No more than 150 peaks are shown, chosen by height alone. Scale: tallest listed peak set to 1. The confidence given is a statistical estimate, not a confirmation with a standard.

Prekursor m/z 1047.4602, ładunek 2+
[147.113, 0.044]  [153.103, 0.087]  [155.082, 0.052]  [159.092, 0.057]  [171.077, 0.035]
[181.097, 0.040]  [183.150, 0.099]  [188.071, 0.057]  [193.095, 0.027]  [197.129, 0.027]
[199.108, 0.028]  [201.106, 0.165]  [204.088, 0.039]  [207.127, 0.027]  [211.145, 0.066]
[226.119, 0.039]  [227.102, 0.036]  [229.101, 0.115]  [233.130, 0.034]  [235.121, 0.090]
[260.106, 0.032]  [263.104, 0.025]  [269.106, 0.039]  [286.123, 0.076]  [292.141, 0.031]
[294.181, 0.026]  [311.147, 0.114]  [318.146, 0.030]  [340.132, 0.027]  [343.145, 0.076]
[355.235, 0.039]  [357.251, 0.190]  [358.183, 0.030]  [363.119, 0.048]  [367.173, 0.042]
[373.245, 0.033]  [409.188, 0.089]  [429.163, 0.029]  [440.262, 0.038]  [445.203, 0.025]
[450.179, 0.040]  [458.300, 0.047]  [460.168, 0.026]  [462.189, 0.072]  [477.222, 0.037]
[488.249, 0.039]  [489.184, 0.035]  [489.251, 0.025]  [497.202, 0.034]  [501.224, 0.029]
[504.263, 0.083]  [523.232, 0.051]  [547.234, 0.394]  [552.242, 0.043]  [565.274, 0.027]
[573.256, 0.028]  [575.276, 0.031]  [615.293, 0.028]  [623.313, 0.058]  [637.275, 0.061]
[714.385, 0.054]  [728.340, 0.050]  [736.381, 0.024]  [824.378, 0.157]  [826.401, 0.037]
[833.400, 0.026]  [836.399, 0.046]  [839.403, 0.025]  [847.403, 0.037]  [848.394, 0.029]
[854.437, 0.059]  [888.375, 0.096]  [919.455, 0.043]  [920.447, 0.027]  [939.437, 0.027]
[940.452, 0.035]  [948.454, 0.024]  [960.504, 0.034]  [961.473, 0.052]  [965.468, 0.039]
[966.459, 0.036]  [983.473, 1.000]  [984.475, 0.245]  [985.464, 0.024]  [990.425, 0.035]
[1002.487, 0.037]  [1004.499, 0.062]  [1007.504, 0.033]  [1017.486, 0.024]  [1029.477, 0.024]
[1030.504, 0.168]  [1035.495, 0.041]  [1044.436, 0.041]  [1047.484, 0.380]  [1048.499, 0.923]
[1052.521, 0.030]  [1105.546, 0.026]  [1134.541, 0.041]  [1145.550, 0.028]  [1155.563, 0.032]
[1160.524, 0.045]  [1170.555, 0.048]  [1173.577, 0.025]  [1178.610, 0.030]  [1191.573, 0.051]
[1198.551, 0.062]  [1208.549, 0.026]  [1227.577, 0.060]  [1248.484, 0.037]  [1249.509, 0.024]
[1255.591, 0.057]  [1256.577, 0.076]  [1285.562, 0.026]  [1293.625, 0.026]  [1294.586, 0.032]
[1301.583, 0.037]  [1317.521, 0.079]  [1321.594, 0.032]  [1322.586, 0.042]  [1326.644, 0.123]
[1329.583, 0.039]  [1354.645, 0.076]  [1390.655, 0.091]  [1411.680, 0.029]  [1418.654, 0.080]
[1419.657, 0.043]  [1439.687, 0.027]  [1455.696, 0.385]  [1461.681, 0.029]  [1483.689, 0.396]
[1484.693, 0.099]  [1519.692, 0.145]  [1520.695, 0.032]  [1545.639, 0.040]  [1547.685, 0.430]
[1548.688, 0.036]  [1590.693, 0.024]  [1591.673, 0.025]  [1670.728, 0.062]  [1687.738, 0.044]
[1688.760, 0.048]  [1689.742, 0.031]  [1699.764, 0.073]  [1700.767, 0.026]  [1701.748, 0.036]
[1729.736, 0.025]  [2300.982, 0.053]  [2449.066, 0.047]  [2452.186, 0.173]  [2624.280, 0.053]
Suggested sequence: SM[Oxidation]IRPPYSSYGYEPMGGW
Estimated probability: 0.90
Lower-ranked matches: n/a
Modifications: oxidation on M2; Elemental formula: C95H132N22O28S2; Theoretical neutral mass: 2092.9023 Da; Backbone bonds with an ion: 9 of 17; From protein: Amelogenin, Y isoform (AMELY, Q99218); Location: 58-75; Taxon: Homo sapiens
Fragment assignments: 159.092 immonium W, 171.077 b2-64, 440.262 b4-64, 450.179 y4, 504.263 b4, 547.234 y5, 888.375 b15^2+, 948.454 b8, 1007.504 a9, 1017.486 b9-18, 1035.495 b9, 1198.551 b10, 1227.577 a11, 1255.591 b11, 1354.645 b12-64, 1390.655 a12, 1418.654 b12, 1419.657 b12 isotope, 1483.689 b13-64, 1484.693 b13-64 isotope, 1519.692 a13, 1520.695 a13 isotope, 1547.685 b13, 1548.688 b13 isotope, 1729.736 y15-17

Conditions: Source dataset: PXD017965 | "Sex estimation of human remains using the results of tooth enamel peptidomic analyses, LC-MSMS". Sample source (organism): Homo sapiens. Sample details: material: tooth enamel (archaeological remains). The experiment did not involve protease digestion of the sample. The experiment used Q Exactive as its mass spectrometer.